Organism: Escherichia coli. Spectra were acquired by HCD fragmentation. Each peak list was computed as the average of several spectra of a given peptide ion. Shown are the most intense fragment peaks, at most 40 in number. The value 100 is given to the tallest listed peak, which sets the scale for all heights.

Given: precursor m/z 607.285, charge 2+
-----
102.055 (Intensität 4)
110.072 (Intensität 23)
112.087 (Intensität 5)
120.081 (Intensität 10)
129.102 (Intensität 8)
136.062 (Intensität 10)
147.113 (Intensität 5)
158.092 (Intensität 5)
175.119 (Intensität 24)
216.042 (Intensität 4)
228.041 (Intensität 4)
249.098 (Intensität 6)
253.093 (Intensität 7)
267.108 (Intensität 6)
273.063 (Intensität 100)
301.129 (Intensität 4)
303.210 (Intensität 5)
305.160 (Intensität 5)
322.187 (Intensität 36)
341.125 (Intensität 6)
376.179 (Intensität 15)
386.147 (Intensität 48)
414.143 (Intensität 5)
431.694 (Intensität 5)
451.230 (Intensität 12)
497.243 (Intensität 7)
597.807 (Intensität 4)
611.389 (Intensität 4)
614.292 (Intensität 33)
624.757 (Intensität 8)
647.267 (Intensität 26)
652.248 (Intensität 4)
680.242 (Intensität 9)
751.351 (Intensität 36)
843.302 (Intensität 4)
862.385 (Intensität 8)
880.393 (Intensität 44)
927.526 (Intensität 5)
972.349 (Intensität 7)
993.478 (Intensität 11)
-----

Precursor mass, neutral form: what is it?
With 1.00728 as the proton mass, (m/z − 1.00728) × 2 = 1212.555 Da.

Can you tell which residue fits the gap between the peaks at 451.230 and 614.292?
The interval measures 163.062 and matches tyrosine (Y), residue mass 163.063.

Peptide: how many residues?
It contains 8 residues.

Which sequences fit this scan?
1) Y[Carbamidomethyl]LEHYEFR, 99%

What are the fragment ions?
102.055 (imm E); 110.072 (imm H); 112.087 (imm R-17); 120.081 (imm F); 158.092 (y1-17); 175.119 (y1); 249.098 (EH-18 internal); 267.108 (EH internal); 301.129 (HY internal); 305.160 (y2-17); 322.187 (y2); 376.179 (y5^2); 431.694 (y6-18^2); 451.230 (y3); 497.243 (y7^2); 614.292 (y4); 751.351 (y5); 862.385 (y6-18); 880.393 (y6); 993.478 (y7)

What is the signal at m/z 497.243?
The peak at m/z 497.243 belongs to y7^2, i.e. the last 7 residues (LEHYEFR), charge 2+.

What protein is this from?
Aerobic glycerol-3-phosphate dehydrogenase (glpD, P13035), residues 55 to 62.

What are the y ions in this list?
y1, y2, y3, y4, y5, y6 and y7.